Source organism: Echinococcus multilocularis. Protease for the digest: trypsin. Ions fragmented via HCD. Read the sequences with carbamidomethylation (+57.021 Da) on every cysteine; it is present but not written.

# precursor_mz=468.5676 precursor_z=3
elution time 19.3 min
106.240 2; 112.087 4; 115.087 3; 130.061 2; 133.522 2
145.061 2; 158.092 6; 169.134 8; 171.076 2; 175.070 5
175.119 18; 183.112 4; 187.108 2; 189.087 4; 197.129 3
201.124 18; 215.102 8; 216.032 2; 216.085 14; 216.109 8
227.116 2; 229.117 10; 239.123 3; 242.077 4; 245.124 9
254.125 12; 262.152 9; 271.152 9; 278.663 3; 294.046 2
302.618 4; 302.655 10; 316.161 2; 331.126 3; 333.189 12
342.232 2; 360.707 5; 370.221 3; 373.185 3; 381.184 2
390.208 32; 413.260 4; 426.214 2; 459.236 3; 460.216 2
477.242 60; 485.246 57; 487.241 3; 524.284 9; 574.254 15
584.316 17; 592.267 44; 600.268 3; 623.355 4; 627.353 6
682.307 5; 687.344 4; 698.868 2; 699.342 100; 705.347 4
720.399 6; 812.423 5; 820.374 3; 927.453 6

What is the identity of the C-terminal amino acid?
Arginine, R.

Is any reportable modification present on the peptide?
Modifications to report: none.

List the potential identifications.
NRVDVDLDSGASR
Confidence: 0.99

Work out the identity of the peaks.
112.09 immonium R-NH3; 145.06 int(SG); 158.09 y1-NH3; 175.12 y1; 187.11 int(VD-CO); 201.12 int(DL-CO); 215.10 int(VD); 229.12 int(DL); 239.12 y5²⁺; 245.12 y2-NH3; 254.13 b2-NH3; 262.15 y2; 271.15 b2; 316.16 y3-NH3; 331.13 int(DSGA); 333.19 y3; 370.22 b3; 373.19 y4-NH3; 390.21 y4; 459.24 y5-H2O; 460.22 y5-NH3; 477.24 y5; 485.25 b4; 574.25 y6-H2O; 584.32 b5; 592.27 y6; 682.31 b6-NH3; 687.34 y7-H2O; 699.34 b6; 705.35 y7; 812.42 b7; 820.37 y8; 927.45 b8

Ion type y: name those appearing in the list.
y1, y2, y3, y4, y5, y6, y7 and y8.

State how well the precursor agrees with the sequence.
That is an error of +0.6 ppm, since the calculated m/z is 468.5673.

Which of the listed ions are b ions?
b2, b3, b4, b5, b6, b7 and b8.